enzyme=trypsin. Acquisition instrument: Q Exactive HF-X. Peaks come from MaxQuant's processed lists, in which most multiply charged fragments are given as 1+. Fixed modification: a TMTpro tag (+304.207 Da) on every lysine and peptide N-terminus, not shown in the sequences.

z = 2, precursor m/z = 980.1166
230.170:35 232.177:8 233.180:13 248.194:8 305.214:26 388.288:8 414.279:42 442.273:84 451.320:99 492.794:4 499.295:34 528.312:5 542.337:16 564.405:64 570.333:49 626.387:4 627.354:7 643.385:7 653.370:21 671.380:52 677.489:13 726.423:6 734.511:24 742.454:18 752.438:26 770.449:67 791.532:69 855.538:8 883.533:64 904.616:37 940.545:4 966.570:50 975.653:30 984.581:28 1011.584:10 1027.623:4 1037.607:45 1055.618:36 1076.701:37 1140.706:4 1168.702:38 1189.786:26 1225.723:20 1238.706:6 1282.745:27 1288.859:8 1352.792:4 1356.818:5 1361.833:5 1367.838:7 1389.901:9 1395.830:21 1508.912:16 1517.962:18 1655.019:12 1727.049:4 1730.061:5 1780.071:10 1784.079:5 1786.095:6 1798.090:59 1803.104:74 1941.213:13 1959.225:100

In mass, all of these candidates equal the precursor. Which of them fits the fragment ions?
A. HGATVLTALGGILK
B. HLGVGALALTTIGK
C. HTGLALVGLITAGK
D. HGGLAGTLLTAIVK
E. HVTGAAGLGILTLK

Answer: A, HGATVLTALGGILK. Counting the matched b and y ions gives 27 for A, 4 for B, 4 for C, 8 for D and 9 for E.

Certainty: 99%
Fragment ions: 1959.23 precursor | 451.32 y1 | 442.27 b1 | 791.53 y5 | 770.45 b5 | 564.41 y2 | 883.53 b6 | 671.38 b4 | 966.57 b7-H2O | 570.33 b3 | 1037.61 b8-H2O | 414.28 a1 | 1168.70 b9 | 904.62 y6 | 1076.70 y8 | 1055.62 b8 | 499.30 b2 | 975.65 y7 | 984.58 b7 | 1282.75 b11 | 1189.79 y9 | 752.44 b5-H2O | 305.21 tag ion | 734.51 y4 | 1395.83 b12 | 653.37 b4-H2O | 1225.72 b10 | 1517.96 y13 | 742.45 a5 | 1508.91 b13 | 542.34 a3 | 677.49 y3 | 1389.90 y11 | 1288.86 y10 | 855.54 a6 | 1367.84 a12 | 643.39 a4 | 528.31 b8++ | 1140.71 a9 | 1027.62 a8 | 492.79 b7++